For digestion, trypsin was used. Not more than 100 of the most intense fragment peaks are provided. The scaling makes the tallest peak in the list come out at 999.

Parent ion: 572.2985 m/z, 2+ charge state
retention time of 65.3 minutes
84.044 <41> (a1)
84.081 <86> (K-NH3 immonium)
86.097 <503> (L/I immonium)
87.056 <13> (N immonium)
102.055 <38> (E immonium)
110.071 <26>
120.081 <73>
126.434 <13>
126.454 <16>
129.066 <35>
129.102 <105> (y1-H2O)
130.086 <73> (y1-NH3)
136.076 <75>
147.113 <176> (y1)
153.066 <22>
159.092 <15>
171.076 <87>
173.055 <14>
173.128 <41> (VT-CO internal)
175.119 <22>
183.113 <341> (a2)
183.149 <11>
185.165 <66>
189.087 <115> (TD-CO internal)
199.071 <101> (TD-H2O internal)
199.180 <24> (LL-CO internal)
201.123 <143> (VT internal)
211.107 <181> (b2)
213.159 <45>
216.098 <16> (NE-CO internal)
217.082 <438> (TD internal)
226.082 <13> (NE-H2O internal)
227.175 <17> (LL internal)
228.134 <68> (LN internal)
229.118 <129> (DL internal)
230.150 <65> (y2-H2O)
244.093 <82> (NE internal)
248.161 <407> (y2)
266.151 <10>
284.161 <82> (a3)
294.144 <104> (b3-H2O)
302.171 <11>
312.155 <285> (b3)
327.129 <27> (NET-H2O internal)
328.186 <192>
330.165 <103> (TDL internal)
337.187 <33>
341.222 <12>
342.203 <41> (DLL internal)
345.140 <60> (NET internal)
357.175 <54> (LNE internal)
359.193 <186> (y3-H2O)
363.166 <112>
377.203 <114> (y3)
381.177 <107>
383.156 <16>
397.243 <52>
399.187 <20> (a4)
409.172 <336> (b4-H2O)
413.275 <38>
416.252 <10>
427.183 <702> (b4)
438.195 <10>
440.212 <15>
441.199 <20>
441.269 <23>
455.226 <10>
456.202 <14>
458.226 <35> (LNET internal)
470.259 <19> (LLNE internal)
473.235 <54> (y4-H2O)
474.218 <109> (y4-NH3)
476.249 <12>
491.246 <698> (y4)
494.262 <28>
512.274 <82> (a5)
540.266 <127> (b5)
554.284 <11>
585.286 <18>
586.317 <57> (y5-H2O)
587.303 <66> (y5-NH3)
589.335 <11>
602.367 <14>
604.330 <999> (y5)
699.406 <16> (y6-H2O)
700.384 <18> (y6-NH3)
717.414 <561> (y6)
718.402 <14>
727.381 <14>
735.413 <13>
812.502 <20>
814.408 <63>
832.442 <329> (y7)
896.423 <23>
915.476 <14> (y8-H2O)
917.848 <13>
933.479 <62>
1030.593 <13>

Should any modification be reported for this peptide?
Yes, namely cyclisation to pyroglutamate on the N-terminus.

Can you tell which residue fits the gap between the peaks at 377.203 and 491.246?
The match is asparagine (N): gap 114.043, residue mass 114.043.

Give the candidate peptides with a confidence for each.
[-17.0265]-QVTDLLNETK (prob. 99%)